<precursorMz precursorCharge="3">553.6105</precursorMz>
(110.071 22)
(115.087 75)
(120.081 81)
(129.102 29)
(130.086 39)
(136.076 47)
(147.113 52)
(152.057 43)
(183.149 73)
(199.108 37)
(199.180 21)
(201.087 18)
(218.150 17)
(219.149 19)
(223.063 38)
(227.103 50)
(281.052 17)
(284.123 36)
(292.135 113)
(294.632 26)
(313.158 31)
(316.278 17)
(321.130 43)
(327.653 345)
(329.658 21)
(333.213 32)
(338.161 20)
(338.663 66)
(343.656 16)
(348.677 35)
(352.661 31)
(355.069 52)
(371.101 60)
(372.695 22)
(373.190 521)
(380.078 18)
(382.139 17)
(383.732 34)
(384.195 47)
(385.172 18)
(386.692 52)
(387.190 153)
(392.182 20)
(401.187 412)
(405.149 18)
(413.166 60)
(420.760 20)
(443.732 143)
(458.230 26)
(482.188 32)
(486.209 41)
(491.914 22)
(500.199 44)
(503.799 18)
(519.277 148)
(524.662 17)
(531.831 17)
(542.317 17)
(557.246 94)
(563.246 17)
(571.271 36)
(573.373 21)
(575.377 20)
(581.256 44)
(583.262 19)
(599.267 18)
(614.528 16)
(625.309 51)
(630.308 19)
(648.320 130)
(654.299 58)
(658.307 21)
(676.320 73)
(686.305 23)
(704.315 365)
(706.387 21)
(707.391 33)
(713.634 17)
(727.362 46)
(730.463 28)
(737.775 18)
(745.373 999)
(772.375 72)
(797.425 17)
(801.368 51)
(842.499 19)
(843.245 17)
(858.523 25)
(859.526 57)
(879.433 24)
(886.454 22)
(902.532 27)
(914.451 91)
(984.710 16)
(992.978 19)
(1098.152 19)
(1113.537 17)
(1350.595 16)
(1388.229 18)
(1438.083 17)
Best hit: GGSFHAFPIPEGESVK
Match confidence: very strong
Molecular formula: C76H111N19O23
Calculated mass: 1657.8100 Da
Mass error: -0.2 ppm
Share of listed intensity explained: 57%
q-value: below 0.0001
Observed mass: 1657.810 Da
Residues the ladder does not order: G1-H5, G12-E13, S14-V15
Annotation: {"745.373": "y7", "373.190": "y7++", "401.187": "b8++", "704.315": "b7", "519.277": "y5", "648.320": "y6", "557.246": "b6", "914.451": "b9", "120.081": "imm(F)", "676.320": "a7", "413.166": "int PEGE", "147.113": "y1", "801.368": "b8", "227.103": "int PE", "727.362": "y7-H2O", "500.199": "int PEGES", "486.209": "b5", "130.086": "y1-NH3", "199.108": "int PE-CO", "284.123": "int PEG", "333.213": "y3", "352.661": "b7++", "129.102": "y1-H2O", "686.305": "b7-H2O", "110.071": "imm(H)", "886.454": "a9", "392.182": "b8-H2O++", "630.308": "y6-H2O", "599.267": "int PEGESV", "343.656": "b7-H2O++"}

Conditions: organism=Chlamydomonas reinhardtii. The sample: material: soluble secretome of mating gametes; extract: SDS-PAGE gel slice, tryptic digest. The proteins were cleaved with trypsin. The experiment used Orbitrap Fusion as its mass spectrometer.